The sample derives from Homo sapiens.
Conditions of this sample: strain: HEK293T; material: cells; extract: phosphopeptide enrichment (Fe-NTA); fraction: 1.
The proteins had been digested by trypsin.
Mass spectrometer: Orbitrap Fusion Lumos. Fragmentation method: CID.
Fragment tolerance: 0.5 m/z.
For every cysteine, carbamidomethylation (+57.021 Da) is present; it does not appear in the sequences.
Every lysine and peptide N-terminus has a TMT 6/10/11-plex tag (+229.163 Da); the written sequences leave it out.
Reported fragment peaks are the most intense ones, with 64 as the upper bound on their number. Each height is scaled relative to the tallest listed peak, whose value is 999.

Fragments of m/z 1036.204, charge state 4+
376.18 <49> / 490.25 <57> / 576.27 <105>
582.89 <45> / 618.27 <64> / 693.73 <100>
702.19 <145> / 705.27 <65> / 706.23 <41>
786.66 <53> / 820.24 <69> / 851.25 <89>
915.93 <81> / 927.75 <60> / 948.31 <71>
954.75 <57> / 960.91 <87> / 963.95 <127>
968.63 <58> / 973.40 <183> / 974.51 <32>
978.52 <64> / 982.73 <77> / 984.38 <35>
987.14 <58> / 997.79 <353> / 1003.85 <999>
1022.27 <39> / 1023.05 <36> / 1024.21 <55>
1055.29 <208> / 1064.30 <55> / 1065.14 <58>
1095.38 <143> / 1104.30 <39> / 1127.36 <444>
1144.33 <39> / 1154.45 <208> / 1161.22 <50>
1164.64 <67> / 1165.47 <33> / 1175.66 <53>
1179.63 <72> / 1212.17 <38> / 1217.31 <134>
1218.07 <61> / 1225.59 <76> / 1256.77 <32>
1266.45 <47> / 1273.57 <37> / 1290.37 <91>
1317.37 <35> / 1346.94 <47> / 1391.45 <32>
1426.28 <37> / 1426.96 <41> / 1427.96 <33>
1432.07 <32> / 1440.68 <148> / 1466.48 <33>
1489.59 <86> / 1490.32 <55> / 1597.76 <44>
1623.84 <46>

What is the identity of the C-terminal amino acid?
K, lysine.

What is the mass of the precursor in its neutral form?
4140.787 Da, i.e. (m/z − 1.00728) × 4.

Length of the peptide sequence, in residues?
29 residues in total.

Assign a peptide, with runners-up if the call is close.
EQPEMEDANS(ph)EKS(ph)INEENGEVSEDQSQNK [98%]

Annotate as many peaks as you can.
y1+: 376.18
y2+: 490.25
y8++: 582.89
y3+: 618.27
y4+: 705.27
y6+: 948.31
b12++: 963.95
y15++: 968.63
b6+: 973.40
b6+ isotope: 974.51
b14-H3PO4++: 1055.29
b14-NH3++ or b14-H2O++: 1095.38
y26-H3PO4+++: 1154.45
b15++: 1161.22
y8+: 1164.64
y8+ isotope: 1165.47
b16++: 1225.59
b9+: 1273.57
b17++: 1290.37
b18++: 1346.94
b20-H3PO4++: 1391.45
b21++: 1489.59
b23++: 1597.76

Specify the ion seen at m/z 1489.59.
m/z 1489.59 represents b21++, namely the first 21 residues (EQPEMEDANSEKSINEENGEV), charge 2+.

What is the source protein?
Serine/threonine-protein kinase PRP4 homolog (PRP4K, Q13523), residues 11 to 39.

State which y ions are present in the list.
y1, y2, y3, y4, y6, y8 and y15.